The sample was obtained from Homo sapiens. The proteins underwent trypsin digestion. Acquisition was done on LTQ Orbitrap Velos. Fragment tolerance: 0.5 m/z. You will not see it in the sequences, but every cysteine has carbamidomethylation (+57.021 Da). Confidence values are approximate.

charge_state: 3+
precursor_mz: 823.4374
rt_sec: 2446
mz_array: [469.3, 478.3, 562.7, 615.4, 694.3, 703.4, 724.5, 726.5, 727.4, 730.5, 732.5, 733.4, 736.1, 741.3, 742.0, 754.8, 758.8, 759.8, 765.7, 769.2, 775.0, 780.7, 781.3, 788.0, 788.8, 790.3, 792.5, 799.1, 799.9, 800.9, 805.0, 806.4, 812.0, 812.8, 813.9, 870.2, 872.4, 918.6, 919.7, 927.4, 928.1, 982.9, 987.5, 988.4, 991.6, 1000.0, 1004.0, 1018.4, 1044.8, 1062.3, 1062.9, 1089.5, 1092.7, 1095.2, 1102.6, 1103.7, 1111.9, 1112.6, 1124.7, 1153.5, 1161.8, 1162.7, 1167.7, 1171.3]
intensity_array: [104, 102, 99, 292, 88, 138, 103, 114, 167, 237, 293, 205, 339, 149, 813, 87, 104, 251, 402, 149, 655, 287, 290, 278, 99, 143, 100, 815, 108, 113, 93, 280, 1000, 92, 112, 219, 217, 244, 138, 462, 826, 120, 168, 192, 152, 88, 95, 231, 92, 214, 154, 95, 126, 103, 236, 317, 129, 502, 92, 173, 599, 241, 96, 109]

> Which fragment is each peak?
y6	615.4
y7	730.5
y9	872.4
y10	987.5
y11	1124.7
y20^2	1092.7
b7	792.5
b8^2	478.3
b9	1102.6
b13^2	799.1
b15^2	870.2
b16^2	927.4
b17^2	991.6
b19^2	1062.9
b21^2	1161.8
b21^3	775.0

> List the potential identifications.
KRGFGFVYFQNHDAADKAAVVK (99%)

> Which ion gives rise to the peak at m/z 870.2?
m/z 870.2 is identified as b15^2, representing the first 15 residues (KRGFGFVYFQNHDAA), charge 2+.